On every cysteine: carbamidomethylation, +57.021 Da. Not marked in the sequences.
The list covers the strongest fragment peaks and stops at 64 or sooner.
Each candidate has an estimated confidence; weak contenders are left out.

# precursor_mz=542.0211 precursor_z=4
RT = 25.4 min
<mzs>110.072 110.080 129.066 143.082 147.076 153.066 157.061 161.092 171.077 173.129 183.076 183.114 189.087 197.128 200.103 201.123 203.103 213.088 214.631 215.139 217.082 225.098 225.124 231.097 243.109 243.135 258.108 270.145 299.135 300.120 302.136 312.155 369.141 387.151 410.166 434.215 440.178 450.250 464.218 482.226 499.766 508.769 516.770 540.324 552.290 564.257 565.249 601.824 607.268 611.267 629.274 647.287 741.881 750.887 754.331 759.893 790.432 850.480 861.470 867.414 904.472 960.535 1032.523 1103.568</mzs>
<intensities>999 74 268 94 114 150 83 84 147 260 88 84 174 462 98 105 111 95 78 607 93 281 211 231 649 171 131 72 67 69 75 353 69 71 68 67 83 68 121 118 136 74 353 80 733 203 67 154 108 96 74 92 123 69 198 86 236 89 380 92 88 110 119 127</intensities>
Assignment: ELSSTEAGSTVAGAALRPSHHS
Estimated confidence: 0.90
Mods: none
Calculated monoisotopic mass: 2164.0509 Da
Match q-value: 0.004
Source protein: FK506-binding protein 15 (FKBP15, Q5T1M5)
Protein positions: 1137-1158
Observed mass: 2164.055 Da
Stretches of unproven order: E1-L2, S3-E6, A7-T10, G13-A14, A15-R17, P18-H20, H21-S22
What each peak is: immonium H 110.07, y11(2+) 552.29, y2 243.11, a2 215.14, y10(2+) 516.77, b3-18 312.16, y2-18 225.10, int(AG) 129.07, int(LS-28) 173.13, int(TE) 231.10, b2-18 225.12, y5 564.26, int(ST) 189.09, b2 243.14, y12(2+) 601.82, int(ST-18) 171.08, int(EAG) 258.11, y11 1103.57, y10 1032.52, int(TE-28) 203.10, int(LS) 201.12, int(AGA) 200.10, int(TE-18) 213.09, int(AA) 143.08, b6 647.29, y8 904.47, y16(2+) 759.89, int(ST-28) 161.09, int(LS-18) 183.11, int(TEA) 302.14, b6-18 629.27, y16-18(2+) 750.89

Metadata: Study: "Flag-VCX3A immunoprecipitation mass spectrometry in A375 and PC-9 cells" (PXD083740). Organism of origin: Homo sapiens. Conditions of this sample: material: nuclear extract; genotype: doxycycline-inducible 3xFlag-VCX3A; extract: anti-Flag immunoprecipitate. Digestion protease: trypsin. Mass spectrometer: Q Exactive HF. Fragmentation method: HCD.